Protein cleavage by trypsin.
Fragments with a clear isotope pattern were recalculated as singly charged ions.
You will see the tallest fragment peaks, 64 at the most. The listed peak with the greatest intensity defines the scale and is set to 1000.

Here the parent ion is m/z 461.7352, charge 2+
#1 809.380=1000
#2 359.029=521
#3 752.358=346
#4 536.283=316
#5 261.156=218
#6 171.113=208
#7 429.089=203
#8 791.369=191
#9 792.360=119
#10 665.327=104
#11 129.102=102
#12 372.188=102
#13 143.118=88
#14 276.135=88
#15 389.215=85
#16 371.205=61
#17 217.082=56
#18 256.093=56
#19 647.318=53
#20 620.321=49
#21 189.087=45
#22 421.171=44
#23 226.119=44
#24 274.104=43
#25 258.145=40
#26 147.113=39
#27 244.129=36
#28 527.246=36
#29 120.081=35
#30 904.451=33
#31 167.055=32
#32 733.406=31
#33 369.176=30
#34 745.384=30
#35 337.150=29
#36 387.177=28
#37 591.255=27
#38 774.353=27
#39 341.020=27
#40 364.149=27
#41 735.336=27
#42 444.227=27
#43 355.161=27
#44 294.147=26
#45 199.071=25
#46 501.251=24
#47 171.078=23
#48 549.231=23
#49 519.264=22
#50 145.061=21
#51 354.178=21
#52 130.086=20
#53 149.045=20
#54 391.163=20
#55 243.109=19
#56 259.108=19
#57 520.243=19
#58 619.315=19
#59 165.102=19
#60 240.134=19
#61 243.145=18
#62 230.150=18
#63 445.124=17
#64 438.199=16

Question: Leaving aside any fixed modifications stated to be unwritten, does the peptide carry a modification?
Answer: No, nothing to report.

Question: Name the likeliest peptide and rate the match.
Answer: LGSEFQNK, 0.99

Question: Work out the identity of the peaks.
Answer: imm F = 120.08, y1-H2O = 129.10, y1-NH3 = 130.09, a2 = 143.12, int GS = 145.06, y1 = 147.11, b2 = 171.11, int SE-CO = 189.09, int SE-H2O = 199.07, int SE = 217.08, a3 = 230.15, b3-H2O = 240.13, int QN = 243.11, y2-H2O = 243.15, y2-NH3 = 244.13, int GSE-H2O = 256.09, b3 = 258.15, y2 = 261.16, int GSE = 274.10, int FQ = 276.14, int SEF = 364.15, b4-H2O = 369.18, y3-H2O = 371.21, y3-NH3 = 372.19, y3 = 389.22, int GSEF = 421.17, y4 = 536.28, y5-H2O = 647.32, y5 = 665.33, y6-NH3 = 735.34, y6 = 752.36, y7-H2O = 791.37, y7-NH3 = 792.36, y7 = 809.38

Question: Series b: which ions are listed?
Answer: b2 and b3.

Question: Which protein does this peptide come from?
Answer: ABC-type glutathione-S-conjugate transporter (LOC113497341, A0A7E5VWF1, Trichoplusia ni), residues 875 to 882.

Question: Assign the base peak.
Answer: Ion: y7. m/z: 809.380. Corresponds to the last 7 residues (GSEFQNK), charge 1+.